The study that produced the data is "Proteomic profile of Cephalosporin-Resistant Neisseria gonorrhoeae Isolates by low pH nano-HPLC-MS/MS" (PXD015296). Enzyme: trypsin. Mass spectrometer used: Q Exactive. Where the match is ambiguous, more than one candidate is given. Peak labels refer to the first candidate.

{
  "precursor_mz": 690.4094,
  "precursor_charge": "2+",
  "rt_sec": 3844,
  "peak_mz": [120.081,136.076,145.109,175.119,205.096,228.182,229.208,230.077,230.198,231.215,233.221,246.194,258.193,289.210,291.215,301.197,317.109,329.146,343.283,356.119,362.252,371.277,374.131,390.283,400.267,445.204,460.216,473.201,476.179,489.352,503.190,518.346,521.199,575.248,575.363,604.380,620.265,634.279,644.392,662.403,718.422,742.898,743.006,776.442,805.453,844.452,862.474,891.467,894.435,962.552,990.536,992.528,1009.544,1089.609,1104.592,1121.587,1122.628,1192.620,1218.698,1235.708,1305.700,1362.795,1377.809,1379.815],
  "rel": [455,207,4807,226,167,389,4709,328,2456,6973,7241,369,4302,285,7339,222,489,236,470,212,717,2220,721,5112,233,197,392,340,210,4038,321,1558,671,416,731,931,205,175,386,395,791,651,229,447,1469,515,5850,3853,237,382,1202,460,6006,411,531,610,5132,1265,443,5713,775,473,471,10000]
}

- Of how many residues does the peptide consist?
  10 residues in total.

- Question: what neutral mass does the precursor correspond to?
  1378.804 Da; that is (m/z − 1.00728) times 2.

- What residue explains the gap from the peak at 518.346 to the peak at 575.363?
  For a gap of 57.017, the match is glycine (G), with residue mass 57.021.

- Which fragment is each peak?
  291.215 (y1); 390.283 (y2); 489.352 (y3); 604.380 (y4); 718.422 (y5); 805.453 (y6); 862.474 (y7); 1009.544 (y8); 1122.628 (y9); 258.193 (b1); 371.277 (b2); 518.346 (b3); 575.363 (b4); 662.403 (b5); 776.442 (b6); 891.467 (b7); 990.536 (b8); 1089.609 (b9); 644.392 (b5-H2O); 230.198 (a1); 343.283 (a2); 1379.815 (precursor); 205.096 (int. FG); 230.077 (int. ND); 317.109 (int. SND); 329.146 (int. NDV); 374.131 (int. GSND); 120.081 (imm. F); 145.109 (cleaved tag)

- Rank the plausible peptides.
  [iTRAQ4plex]-LLFGSNDVVK[iTRAQ4plex] - 0.99

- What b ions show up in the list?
  b1, b2, b3, b4, b5, b6, b7, b8 and b9.